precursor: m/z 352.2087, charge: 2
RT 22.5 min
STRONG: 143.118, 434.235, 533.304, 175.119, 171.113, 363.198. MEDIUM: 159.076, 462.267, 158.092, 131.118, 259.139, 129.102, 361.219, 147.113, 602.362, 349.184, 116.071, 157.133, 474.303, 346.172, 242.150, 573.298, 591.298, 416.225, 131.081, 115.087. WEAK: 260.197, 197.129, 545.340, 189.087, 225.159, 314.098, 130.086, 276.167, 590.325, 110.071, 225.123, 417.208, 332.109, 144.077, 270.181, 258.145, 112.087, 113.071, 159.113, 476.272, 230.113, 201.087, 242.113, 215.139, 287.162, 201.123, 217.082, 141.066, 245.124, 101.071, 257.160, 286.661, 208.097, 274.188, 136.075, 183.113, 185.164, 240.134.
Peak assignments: [(175.119, "y1 +R"), (274.188, "y2 +V"), (361.219, "y3 +S"), (474.303, "y4 +I"), (545.340, "y5 +A"), (602.362, "y6 +G"), (159.076, "b2 +TG"), (230.113, "b3 +A"), (158.092, "y1-NH3"), (257.160, "y2-NH3"), (141.066, "b2-H2O"), (131.081, "a2"), (112.087, "imm. R-NH3")]
Candidates, best first:
- TGAISVR: 0.99
PTMs: none
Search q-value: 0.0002
Stretches of unproven order: none

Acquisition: Sample origin: Synechococcus elongatus PCC 7942 = FACHB-805. The study examines how thylakoid membranes and photosynthetic complexes are formed in the cyanobacterium Synechococcus elongatus PCC 7942. Thylakoid biogenesis was modulated by light: cultures were grown 14 days under growth light or high light, then the high-light culture was moved to low light for 5 days. Thylakoid membrane proteomes were compared across these stages by label-free quantification. Sample conditions: strain: PCC 7942; material: isolated thylakoid membranes; genotype: wild type; medium: BG11; treatment: growth light (40 µmol photons m-2 s-1); time: 14 days. Proteins were digested with trypsin. Acquisition was done on Q Exactive.